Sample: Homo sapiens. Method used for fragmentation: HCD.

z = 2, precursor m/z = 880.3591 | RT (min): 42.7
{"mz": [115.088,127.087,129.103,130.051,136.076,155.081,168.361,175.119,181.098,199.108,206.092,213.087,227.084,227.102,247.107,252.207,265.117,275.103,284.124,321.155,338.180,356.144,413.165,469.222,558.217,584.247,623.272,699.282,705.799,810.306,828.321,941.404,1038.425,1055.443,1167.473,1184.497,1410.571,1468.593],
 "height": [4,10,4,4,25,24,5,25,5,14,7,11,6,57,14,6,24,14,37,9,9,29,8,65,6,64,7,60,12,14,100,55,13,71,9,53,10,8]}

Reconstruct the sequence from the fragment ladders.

The precursor is at m/z 880.3591, its charge is 2+, and its neutral mass is 1758.704 Da.

Reading the y ions from the C-terminus, with water plus a proton (19.018) as the start:
y1 175.119: +156.101 = R
y2 338.180: +163.061 = Y
y3 469.222: +131.042 = M
y4 584.247: +115.025 = D
y5 699.282: +115.035 = D
y6 828.321: +129.039 = E
y7 941.404: +113.083 = L/I
y8 1055.443: +114.039 = N
y9 1184.497: +129.054 = E
Last y -> MH+ (whole peptide): 575.21 = unidentified residues

These singly charged ions give only part of the sequence: [575.21 Da]ENLEDDMYR. I and L are not distinguished.

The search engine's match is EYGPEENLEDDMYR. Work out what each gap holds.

575.21 Da is EYGPE, whose residues add up to 575.223.
Whole peptide: calculated 1758.704 Da, measured 1758.704.

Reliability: 99%
Ions assigned: 127.087 -> internal GP-CO, 136.076 -> imm. Y, 155.081 -> internal GP, 175.119 -> y1, 199.108 -> internal PE-CO, 227.102 -> internal PE, 265.117 -> a2, 275.103 -> b2-H2O, 284.124 -> internal GPE, 321.155 -> y2-NH3, 338.180 -> y2, 356.144 -> internal PEE, 413.165 -> internal GPEE, 469.222 -> y3, 558.217 -> b5-H2O, 584.247 -> y4, 699.282 -> y5, 705.799 -> y11++, 810.306 -> y6-H2O, 828.321 -> y6, 941.404 -> y7, 1038.425 -> y8-NH3, 1055.443 -> y8, 1167.473 -> y9-NH3, 1184.497 -> y9, 1410.571 -> y11